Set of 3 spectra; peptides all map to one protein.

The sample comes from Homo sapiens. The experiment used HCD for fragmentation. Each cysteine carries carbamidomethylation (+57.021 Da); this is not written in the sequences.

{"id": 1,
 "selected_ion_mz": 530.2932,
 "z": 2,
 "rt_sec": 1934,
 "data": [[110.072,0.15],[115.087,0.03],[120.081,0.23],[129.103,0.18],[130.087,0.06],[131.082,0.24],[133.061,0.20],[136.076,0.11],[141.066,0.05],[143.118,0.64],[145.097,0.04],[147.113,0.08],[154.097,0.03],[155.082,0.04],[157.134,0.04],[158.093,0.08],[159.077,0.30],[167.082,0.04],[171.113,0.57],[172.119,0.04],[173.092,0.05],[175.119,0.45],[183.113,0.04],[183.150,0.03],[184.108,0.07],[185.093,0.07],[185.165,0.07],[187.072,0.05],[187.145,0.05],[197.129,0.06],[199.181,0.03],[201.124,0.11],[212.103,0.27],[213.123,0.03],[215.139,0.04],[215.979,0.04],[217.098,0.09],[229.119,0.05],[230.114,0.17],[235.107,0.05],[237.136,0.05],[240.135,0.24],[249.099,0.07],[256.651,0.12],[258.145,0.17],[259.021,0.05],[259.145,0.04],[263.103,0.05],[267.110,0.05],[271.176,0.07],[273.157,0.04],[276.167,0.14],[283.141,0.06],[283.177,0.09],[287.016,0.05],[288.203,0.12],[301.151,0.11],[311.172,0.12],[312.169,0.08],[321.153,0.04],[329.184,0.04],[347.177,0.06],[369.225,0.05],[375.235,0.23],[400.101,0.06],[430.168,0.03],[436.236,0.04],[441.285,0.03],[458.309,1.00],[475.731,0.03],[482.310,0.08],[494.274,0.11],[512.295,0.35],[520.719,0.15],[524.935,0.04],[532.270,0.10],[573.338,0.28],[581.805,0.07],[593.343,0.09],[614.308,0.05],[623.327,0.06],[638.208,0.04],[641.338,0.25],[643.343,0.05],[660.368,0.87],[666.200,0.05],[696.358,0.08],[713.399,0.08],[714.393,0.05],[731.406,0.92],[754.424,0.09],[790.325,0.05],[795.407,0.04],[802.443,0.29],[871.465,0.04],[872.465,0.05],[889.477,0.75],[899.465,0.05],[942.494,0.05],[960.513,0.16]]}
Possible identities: {"VASAASDGLLR": 0.99}
Annotated peaks: int. AS-CO at 131.082, int. AS-H2O at 141.066, a2 at 143.118, y1-NH3 at 158.093, int. AS at 159.077, b2 at 171.113, b2 isotope at 172.119, y1 at 175.119, int. ASA-H2O at 212.103, int. ASA at 230.114, b3-H2O at 240.135, b3 at 258.145, y2-NH3 at 271.176, y2 at 288.203, int. ASAA at 301.151, b4-H2O at 311.172, b4 at 329.184, y9-H2O++ at 436.236, y4-NH3 at 441.285, y4 at 458.309, y5 at 573.338, y6-NH3 at 643.343, y6 at 660.368, y7-H2O at 713.399, y7 at 731.406, y8 at 802.443, y9-H2O at 871.465, y9-H2O isotope at 872.465, y9 at 889.477, y10-H2O at 942.494, y10 at 960.513

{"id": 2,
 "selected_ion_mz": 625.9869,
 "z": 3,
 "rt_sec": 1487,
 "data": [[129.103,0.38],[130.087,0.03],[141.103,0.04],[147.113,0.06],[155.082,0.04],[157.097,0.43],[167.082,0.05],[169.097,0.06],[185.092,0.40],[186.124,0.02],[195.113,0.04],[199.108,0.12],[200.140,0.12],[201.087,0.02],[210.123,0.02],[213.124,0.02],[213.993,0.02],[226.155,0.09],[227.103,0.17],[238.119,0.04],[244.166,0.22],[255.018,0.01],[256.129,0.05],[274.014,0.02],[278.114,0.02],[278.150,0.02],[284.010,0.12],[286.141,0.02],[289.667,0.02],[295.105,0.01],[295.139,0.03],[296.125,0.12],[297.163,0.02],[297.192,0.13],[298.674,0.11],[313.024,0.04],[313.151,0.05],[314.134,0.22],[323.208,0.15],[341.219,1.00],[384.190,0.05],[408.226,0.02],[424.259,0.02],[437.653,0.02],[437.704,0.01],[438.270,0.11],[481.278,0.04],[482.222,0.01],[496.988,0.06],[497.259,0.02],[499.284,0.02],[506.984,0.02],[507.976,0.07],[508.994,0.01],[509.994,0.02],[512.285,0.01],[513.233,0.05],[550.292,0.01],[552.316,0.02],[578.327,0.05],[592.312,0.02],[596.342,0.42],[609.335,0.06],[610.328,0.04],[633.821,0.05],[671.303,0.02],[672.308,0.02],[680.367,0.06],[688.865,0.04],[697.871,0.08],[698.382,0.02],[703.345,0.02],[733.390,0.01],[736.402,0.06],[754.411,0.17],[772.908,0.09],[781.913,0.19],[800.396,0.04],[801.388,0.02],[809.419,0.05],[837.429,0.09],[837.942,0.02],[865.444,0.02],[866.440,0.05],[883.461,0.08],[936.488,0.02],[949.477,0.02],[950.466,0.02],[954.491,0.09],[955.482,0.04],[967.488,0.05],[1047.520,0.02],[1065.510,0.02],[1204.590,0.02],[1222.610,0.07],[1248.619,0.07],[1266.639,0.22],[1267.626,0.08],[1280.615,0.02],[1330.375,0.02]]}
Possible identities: {"SPEPAKPSQAEGTPGTPPK": 0.99}
Annotated peaks: y1-H2O at 129.103, y1-NH3 at 130.087, int. PA-CO at 141.103, y1 at 147.113, int. PG at 155.082, a2 at 157.097, b2-H2O at 167.082, int. PA at 169.097, b2 at 185.092, int. PP at 195.113, int. TP at 199.108, int. AK at 200.140, int. AE at 201.087, y4-NH3++ at 213.124, y2-H2O at 226.155, int. PE at 227.103, int. GTP-H2O at 238.119, y2 at 244.166, int. GTP at 256.129, a3 at 286.141, y6-H2O++ at 289.667, int. PSQ-H2O at 295.139, b3-H2O at 296.125, int. PAK at 297.192, y6++ at 298.674, int. PSQ at 313.151, b3 at 314.134, y3-H2O at 323.208, y3 at 341.219, int. PSQA at 384.190, y4-H2O at 424.259, y5-H2O at 481.278, b5 at 482.222, b10++ at 497.259, y5 at 499.284, int. PSQAE at 513.233, y6-H2O at 578.327, b6-H2O at 592.312, y6 at 596.342, int. PAKPSQ at 609.335, b6 at 610.328, y13++ at 633.821, y7-NH3 at 680.367, y14-H2O++ at 688.865, y14++ at 697.871, y15++ at 733.390, y8-H2O at 736.402, y8 at 754.411, y16-H2O++ at 772.908, y16++ at 781.913, y17-H2O++ at 837.429, y9-H2O at 865.444, y9 at 883.461, y10-H2O at 936.488, y10 at 954.491, y13-H2O at 1248.619, y13 at 1266.639, b13 at 1280.615

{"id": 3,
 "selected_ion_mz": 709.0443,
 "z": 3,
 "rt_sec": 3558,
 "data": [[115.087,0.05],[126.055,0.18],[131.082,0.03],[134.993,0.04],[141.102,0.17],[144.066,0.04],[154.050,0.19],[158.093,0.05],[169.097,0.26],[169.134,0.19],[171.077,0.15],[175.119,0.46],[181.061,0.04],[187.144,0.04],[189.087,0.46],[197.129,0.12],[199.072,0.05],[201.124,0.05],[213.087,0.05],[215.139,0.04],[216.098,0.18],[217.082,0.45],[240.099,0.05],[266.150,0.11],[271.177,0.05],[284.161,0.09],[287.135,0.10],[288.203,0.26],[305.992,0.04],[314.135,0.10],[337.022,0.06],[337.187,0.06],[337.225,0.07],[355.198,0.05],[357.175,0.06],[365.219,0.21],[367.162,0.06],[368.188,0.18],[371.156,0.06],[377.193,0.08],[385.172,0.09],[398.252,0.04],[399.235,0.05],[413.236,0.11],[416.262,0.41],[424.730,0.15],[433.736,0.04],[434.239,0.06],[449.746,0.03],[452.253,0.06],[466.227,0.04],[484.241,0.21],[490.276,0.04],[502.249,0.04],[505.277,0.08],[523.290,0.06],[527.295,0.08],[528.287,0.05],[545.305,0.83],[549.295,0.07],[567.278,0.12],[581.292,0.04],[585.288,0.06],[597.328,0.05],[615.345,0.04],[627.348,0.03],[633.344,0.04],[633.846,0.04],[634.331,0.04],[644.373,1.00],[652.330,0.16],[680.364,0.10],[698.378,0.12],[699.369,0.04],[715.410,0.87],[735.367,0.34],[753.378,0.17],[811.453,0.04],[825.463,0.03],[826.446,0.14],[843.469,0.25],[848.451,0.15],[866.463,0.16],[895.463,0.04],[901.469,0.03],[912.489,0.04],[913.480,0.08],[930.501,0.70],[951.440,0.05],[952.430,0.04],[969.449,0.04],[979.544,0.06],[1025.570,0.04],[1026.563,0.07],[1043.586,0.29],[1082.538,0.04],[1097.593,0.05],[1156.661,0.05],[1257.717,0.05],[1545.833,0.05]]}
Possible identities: {"SEPAPVSAETLLSQAVEQLR": 0.95}
Annotated peaks: int. PA-CO at 141.102, y1-NH3 at 158.093, int. PA at 169.097, int. PV-CO at 169.134, y1 at 175.119, int. TL-CO at 187.144, a2 at 189.087, int. PV at 197.129, b2-H2O at 199.072, int. LS at 201.124, int. TL at 215.139, int. SQ at 216.098, b2 at 217.082, int. PAP at 266.150, y2-NH3 at 271.177, int. PVS at 284.161, int. SQA at 287.135, y2 at 288.203, b3 at 314.135, int. APVS at 355.198, a4 at 357.175, int. PAPV at 365.219, b4-H2O at 367.162, b4 at 385.172, y3-H2O at 398.252, y3-NH3 at 399.235, y7-H2O++ at 413.236, y3 at 416.262, int. PAPVS at 452.253, int. PVSAE at 484.241, int. PAPVSA at 523.290, y4-H2O at 527.295, y4 at 545.305, b6 at 581.292, int. PVSAET at 585.288, y5-NH3 at 627.348, y5 at 644.373, y6-NH3 at 698.378, y6 at 715.410, y7-H2O at 825.463, y7-NH3 at 826.446, y7 at 843.469, y8-H2O at 912.489, y8-NH3 at 913.480, y8 at 930.501, b10-H2O at 951.440, b10 at 969.449, y9-H2O at 1025.570, y9-NH3 at 1026.563, y9 at 1043.586, b11 at 1082.538, y10 at 1156.661, y11 at 1257.717

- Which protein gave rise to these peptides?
  Pleckstrin homology domain-containing family O member 2 (PLEKHO2, Q8TD55).

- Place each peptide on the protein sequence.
  VASAASDGLLR (162-172), SPEPAKPSQAEGTPGTPPK (349-367), SEPAPVSAETLLSQAVEQLR (433-452).

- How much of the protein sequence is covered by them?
  10% (50 of 490 residues).